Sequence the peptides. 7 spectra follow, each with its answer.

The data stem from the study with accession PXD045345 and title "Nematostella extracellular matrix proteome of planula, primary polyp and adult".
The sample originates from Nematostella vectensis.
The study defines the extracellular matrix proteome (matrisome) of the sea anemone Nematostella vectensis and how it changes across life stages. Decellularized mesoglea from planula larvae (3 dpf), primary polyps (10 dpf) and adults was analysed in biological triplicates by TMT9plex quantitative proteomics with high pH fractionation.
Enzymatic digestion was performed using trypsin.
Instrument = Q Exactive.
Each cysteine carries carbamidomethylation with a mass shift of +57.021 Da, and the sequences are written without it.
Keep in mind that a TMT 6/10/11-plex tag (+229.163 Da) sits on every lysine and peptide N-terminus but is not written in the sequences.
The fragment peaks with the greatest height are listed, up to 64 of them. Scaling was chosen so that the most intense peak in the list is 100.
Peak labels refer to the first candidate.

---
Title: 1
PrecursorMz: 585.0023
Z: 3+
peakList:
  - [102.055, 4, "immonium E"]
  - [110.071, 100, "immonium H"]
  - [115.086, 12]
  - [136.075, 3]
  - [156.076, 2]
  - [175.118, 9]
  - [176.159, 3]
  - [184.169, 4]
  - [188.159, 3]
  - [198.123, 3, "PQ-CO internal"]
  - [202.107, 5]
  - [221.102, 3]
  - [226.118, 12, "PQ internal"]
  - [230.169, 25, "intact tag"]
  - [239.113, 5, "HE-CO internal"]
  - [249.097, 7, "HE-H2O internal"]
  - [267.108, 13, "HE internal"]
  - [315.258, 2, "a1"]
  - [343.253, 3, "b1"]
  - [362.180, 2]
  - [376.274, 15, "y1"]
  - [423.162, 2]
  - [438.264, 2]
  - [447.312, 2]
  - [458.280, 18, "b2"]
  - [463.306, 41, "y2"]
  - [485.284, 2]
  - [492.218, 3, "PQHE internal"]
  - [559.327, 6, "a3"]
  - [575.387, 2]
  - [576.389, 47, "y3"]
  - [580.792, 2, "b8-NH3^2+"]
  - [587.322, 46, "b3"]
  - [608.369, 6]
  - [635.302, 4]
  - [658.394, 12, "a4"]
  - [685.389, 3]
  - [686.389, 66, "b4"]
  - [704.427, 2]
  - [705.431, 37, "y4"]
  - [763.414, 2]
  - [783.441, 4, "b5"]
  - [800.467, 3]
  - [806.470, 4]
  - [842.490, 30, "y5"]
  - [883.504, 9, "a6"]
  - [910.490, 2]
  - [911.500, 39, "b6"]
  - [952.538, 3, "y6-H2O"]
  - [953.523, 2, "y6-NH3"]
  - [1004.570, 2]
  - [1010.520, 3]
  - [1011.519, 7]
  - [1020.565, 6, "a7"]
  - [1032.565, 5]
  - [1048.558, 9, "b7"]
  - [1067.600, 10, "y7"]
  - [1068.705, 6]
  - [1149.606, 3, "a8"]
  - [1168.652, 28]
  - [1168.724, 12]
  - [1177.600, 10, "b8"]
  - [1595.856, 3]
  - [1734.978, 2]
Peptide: IDEVPQHEISK
Confidence: 0.99
Also possible: none found
Chemical formula: C72[13C]8H131N17[15N]2O24
Calculated mass: 1751.9823 Da
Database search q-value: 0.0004

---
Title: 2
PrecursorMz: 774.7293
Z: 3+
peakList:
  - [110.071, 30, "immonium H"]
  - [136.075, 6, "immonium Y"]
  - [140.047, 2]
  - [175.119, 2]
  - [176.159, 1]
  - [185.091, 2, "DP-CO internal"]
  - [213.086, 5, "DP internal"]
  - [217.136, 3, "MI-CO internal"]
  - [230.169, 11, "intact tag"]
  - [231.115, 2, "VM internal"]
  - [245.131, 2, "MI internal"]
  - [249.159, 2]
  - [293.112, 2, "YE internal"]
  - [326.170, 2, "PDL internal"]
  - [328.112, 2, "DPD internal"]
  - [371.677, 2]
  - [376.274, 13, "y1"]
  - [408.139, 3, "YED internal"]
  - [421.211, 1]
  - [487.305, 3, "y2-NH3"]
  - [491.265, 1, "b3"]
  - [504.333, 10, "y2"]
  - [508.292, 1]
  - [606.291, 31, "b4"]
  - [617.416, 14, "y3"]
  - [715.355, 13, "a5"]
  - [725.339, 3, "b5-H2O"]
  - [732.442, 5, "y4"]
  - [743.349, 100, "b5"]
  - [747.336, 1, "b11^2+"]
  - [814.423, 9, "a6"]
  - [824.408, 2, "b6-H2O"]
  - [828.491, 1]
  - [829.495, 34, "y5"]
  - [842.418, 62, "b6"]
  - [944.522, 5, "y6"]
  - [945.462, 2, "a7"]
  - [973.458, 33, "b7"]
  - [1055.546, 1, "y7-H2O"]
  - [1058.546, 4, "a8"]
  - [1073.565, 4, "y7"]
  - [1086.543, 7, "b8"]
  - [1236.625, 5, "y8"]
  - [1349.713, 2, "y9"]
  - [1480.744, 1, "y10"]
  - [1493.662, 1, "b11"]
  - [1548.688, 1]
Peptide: SSSDHVMIYEDPDLQK
Confidence: 0.99
Also possible: none found
Chemical formula: C95[13C]8H162N22[15N]2O34S
Calculated mass: 2321.1615 Da
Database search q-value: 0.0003

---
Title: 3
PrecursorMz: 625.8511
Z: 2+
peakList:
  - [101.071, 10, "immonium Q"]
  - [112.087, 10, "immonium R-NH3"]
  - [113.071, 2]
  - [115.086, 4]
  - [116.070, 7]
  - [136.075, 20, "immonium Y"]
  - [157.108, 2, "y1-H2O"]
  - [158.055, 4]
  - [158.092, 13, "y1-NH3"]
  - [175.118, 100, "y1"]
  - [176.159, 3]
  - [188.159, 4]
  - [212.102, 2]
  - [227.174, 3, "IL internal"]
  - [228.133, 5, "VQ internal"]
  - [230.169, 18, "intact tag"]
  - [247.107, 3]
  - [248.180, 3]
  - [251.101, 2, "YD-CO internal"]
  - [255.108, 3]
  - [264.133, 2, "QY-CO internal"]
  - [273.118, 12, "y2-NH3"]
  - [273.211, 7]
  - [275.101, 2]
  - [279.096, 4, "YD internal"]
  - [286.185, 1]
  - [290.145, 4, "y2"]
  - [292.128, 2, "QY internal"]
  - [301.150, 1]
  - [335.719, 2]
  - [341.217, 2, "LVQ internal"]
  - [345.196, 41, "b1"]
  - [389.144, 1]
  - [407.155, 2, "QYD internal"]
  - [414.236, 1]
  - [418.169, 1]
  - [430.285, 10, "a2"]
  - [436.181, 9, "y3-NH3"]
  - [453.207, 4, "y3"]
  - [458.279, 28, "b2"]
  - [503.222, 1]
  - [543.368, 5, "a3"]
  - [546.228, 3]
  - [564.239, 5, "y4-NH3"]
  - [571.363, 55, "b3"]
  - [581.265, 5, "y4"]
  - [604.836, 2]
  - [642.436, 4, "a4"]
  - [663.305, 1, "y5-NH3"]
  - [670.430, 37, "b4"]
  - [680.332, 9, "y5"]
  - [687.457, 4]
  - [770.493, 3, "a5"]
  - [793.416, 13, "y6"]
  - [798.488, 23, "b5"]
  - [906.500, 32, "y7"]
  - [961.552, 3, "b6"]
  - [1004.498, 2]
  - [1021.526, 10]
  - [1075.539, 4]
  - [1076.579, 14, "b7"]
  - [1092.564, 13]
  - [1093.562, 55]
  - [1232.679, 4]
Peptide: DILVQYDR
Confidence: 0.99
Also possible: none found
Chemical formula: C53[13C]4H92N13[15N]O17
Calculated mass: 1249.6869 Da
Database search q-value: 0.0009

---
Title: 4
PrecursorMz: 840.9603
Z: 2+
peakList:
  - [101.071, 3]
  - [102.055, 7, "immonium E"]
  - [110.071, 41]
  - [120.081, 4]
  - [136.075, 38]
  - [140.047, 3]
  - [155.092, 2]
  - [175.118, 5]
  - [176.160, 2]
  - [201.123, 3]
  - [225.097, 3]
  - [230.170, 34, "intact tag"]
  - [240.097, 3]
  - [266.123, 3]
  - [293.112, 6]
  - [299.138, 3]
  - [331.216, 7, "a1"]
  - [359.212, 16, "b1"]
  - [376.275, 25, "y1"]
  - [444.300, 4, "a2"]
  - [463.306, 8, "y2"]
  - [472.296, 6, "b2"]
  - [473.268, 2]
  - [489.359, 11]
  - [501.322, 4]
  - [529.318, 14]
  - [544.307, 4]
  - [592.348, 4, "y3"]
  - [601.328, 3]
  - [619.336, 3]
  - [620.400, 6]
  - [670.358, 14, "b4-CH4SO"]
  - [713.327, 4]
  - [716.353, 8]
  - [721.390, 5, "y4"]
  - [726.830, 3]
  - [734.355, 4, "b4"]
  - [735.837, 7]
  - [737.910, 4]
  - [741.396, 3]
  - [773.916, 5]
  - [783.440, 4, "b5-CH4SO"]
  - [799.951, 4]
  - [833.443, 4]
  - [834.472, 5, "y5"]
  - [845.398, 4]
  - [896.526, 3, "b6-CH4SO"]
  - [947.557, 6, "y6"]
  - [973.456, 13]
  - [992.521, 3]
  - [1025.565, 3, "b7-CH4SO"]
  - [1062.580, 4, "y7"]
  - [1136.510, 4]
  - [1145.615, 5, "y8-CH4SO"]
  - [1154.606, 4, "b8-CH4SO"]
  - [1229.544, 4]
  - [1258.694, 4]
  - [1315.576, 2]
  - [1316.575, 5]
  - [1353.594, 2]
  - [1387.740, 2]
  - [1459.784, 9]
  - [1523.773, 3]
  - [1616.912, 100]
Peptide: ELM(ox)DILEESK
Confidence: 0.99
Also possible: none found
Chemical formula: C67[13C]8H127N13[15N]2O25S
Calculated mass: 1679.9057 Da
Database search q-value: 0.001

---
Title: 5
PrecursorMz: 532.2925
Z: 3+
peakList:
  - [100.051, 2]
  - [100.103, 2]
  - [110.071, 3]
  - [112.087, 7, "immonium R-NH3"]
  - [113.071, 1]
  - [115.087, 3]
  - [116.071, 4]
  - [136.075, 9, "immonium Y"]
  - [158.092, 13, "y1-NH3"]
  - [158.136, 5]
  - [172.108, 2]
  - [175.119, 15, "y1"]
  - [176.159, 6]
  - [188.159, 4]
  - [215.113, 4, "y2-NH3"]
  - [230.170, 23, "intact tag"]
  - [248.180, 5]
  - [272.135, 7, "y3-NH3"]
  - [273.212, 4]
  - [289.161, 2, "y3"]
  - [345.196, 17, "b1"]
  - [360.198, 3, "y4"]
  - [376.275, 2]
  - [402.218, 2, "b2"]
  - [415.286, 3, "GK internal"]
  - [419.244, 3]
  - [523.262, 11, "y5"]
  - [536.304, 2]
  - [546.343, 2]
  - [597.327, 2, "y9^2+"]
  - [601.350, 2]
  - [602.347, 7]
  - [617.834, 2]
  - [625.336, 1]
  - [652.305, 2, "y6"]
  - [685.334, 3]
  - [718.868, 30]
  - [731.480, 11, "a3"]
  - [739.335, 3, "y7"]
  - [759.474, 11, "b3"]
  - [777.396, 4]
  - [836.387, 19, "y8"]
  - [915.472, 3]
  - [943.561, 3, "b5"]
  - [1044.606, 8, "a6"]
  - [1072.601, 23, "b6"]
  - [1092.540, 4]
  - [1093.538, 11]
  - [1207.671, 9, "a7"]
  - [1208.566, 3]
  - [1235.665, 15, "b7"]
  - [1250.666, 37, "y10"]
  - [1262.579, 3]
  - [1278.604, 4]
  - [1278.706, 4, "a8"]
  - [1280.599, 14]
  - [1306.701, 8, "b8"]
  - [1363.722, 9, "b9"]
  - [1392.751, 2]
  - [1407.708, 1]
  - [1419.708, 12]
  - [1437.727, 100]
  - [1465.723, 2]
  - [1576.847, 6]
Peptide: DGKPSEYAGGR
Confidence: 0.99
Also possible: none found
Chemical formula: C63[13C]8H113N17[15N]2O22
Calculated mass: 1593.8517 Da
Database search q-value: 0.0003

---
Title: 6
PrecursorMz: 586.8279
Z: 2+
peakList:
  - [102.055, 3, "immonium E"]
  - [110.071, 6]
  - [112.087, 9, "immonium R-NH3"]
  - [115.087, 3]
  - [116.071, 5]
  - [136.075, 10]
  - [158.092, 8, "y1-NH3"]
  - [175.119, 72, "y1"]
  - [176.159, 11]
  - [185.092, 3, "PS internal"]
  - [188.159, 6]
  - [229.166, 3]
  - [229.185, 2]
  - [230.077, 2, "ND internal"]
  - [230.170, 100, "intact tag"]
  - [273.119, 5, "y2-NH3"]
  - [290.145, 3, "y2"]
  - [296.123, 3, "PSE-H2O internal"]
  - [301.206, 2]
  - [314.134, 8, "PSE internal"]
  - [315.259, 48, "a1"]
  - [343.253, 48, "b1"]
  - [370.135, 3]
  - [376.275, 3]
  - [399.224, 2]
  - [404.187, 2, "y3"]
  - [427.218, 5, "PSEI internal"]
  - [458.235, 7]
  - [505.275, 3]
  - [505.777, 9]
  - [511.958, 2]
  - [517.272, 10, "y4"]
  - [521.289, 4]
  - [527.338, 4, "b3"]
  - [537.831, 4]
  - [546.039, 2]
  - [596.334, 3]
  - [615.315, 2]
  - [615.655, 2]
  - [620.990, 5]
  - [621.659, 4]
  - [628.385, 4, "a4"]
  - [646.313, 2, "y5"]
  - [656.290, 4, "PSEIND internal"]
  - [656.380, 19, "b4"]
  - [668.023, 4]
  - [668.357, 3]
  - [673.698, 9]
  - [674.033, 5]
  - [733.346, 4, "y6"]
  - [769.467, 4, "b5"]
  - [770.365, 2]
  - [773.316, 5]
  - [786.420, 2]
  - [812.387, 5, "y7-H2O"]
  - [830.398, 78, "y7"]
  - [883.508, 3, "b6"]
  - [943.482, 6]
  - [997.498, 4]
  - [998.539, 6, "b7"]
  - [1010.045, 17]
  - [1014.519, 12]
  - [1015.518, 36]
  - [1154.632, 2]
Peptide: IPSEINDR
Confidence: 0.99
Also possible: none found
Chemical formula: C47[13C]4H86N13[15N]O17
Calculated mass: 1171.6400 Da
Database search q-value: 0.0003

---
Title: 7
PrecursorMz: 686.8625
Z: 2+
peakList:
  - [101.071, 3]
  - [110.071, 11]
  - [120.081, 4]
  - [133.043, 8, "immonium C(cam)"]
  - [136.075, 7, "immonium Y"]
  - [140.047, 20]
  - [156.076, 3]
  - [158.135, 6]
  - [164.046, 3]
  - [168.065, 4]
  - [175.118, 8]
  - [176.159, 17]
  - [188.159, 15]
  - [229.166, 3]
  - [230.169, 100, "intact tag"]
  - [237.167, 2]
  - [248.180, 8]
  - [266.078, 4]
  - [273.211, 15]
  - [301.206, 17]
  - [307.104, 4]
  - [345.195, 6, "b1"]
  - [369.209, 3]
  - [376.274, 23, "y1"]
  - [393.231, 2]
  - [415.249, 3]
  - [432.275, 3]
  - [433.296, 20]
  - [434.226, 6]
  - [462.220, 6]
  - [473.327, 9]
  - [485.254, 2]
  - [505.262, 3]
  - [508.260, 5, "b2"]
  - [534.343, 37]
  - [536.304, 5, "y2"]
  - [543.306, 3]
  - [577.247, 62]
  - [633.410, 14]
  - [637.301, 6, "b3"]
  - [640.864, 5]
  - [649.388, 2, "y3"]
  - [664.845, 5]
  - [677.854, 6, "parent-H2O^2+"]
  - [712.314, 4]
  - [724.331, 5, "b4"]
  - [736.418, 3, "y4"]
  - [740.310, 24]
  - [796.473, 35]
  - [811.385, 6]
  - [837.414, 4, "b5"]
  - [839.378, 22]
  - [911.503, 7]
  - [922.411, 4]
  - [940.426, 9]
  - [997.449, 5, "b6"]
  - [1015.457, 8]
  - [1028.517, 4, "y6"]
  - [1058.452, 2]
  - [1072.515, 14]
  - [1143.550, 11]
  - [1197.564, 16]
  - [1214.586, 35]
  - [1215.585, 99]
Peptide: DYESLCK
Confidence: 0.90
Also possible: none found
Chemical formula: C54[13C]8H99N11[15N]2O19S
Calculated mass: 1371.7110 Da
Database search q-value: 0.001